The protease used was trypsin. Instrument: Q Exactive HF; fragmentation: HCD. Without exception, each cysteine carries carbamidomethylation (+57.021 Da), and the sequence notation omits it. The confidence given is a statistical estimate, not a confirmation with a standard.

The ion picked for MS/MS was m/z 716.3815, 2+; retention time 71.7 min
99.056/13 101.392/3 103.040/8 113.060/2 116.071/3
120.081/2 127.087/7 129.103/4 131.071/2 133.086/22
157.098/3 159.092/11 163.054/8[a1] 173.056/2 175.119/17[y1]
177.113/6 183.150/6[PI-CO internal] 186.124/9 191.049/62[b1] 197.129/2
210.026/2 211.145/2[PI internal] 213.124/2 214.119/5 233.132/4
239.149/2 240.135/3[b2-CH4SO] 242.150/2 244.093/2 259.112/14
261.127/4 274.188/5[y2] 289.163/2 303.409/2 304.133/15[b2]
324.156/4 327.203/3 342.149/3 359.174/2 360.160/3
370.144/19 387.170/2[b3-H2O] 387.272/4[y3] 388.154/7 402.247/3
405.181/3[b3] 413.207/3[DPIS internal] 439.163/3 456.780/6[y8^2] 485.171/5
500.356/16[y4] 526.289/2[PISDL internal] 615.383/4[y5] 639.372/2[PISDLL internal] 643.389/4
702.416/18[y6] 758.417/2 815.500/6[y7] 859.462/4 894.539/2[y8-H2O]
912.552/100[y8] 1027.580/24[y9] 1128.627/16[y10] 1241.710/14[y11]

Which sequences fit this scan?
(+43.01)-M(+15.99)LTDPISDLLVR
Conf.: high
Competing matches: none found

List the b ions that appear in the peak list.
b1, b2 and b3.

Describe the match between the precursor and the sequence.
Calc. m/z 716.3792, error +3.2 ppm.